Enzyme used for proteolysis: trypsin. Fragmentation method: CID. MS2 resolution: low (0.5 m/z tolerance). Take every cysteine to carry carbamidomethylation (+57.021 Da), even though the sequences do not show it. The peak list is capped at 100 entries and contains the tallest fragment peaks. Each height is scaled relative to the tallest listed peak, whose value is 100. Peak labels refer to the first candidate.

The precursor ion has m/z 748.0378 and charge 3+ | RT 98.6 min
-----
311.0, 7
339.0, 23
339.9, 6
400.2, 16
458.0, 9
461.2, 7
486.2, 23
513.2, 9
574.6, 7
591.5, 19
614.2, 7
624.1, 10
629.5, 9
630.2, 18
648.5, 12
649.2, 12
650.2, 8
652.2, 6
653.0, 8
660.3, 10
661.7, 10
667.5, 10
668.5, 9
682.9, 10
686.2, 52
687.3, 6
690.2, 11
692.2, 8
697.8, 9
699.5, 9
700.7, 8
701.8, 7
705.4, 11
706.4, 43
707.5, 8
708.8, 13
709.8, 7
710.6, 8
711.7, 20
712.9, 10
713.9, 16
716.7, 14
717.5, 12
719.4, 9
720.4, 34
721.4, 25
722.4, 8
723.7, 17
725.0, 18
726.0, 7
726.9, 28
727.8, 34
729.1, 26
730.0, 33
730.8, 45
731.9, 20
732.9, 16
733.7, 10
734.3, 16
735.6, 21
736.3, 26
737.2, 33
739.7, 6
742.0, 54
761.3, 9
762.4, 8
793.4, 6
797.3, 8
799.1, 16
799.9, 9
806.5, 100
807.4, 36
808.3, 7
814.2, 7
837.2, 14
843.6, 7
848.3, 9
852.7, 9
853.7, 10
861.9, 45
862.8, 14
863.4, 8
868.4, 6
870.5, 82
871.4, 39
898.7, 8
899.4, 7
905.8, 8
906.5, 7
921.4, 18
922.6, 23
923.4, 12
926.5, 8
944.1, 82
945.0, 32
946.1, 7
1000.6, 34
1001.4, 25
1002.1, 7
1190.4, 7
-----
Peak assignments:
y3 +PRK 400.2
y4 +L 513.2
y5 +F 660.3
y6 +T 761.3
y7 +C 921.4
y7(2+) 461.2
y9(2+) +FL 591.5
y10(2+) +D 649.2
y11(2+) +D 706.4
y13(2+) +EA 806.5
y14(2+) +Q 870.5
y15(2+) +F 944.1
y16(2+) +L 1000.6
First choice: QNLFQEADDFLCTFLPRK (confident)
Modifications: only the fixed ones | Molecular formula: C101H152N26O30S | Monoisotopic mass: 2241.0888 Da | Precursor mass error: +1.2 ppm | Share of listed intensity explained: 25% | Backbone bonds with an ion: 12 of 17 | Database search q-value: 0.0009 | Neutral mass: 2241.092 Da | Residues whose order the peaks leave open: Q1-N2, E6-A7, F10-L11, P16-K18